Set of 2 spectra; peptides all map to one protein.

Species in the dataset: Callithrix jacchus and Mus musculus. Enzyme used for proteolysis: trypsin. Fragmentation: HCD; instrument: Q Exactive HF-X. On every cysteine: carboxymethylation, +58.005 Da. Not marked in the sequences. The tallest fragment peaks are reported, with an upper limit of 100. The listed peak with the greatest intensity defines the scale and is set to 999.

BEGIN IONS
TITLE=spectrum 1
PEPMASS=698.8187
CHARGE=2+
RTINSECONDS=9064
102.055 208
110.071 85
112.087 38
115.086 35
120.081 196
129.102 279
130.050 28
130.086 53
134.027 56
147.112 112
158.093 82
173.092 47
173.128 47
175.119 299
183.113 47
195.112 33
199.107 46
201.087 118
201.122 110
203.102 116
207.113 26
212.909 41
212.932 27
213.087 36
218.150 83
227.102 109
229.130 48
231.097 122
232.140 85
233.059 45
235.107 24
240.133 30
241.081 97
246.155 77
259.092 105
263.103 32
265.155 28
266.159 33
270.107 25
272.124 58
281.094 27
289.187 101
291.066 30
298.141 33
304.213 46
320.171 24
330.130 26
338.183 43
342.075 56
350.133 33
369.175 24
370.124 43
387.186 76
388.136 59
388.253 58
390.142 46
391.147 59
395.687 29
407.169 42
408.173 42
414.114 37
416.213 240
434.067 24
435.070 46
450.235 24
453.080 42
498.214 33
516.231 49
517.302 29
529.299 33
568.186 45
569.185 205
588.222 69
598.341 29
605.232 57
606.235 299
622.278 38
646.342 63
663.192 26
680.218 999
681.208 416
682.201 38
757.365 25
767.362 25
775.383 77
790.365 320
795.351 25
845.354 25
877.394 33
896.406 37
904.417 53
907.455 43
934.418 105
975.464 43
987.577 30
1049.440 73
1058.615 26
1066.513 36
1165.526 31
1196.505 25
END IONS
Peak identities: Imm-R-NH3 (112.087); Imm-F (120.081); y1-NH3 (158.093); a2 (173.128); y1 (175.119); b2-H2O (183.113); b2 (201.122); y2 (232.140); y8++ (395.687); y11-H2O++ (516.231); y6 (622.278); y8 (790.365); y9 (877.394); y10 (934.418); y11 (1049.440); y12 (1196.505)
Suggested sequence: LSFDGSPASSTDGR
Match confidence: near certain, 99%
Likely interfering peptide: EVKEEEAEEKEEEPEAEEEEVAAK, 4+, precursor 698.07. Ions: y1 (147.112); y2 (218.150); y3 (289.187); y4 (388.253); y6 (646.342); y7 (775.383); y8 (904.417); y9 (975.464)

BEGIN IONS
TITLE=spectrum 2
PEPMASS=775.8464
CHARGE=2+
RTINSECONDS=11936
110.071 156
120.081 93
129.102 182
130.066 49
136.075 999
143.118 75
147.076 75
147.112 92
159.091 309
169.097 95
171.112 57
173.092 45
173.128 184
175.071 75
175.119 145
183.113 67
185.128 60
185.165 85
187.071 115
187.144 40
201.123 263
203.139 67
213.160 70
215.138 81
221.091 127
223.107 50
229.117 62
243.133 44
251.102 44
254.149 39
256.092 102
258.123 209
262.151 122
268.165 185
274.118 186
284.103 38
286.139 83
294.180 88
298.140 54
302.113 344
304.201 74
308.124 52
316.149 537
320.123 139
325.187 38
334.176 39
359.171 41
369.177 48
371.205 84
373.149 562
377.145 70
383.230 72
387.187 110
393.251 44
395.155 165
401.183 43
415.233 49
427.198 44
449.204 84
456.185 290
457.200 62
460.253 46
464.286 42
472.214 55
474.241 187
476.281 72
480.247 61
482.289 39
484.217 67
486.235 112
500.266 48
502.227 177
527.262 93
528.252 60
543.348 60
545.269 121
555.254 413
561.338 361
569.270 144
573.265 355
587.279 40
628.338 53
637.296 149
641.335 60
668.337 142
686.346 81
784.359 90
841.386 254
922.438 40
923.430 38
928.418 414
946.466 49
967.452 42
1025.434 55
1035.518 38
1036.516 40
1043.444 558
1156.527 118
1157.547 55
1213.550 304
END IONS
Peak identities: Imm-F (120.081); Imm-Y (136.075); a2 (147.076); b2 (175.071); y1 (175.119); y2 (262.151); internal GLD (286.139); internal LDS-H2O (298.140); internal SYG (308.124); internal LDS (316.149); b3-H2O (320.123); internal YGL (334.176); b4-H2O (377.145); b4 (395.155); internal YGLD (449.204); y4 (476.281); y5 (637.296); y6 (784.359); y7 (841.386); y8 (928.418); y9-H2O (1025.434); y9 (1043.444); y10 (1156.527); y11 (1213.550)
Suggested sequence: SSYGLDSGFCTISR
Match confidence: near certain, 99%

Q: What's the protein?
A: CDC42 effector protein 1 (CDC42EP1, F7B9V2, Callithrix jacchus).

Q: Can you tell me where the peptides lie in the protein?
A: LSFDGSPASSTDGR (138-151), SSYGLDSGFCTISR (152-165).

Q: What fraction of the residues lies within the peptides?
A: 8%, that is 28 of 368 residues.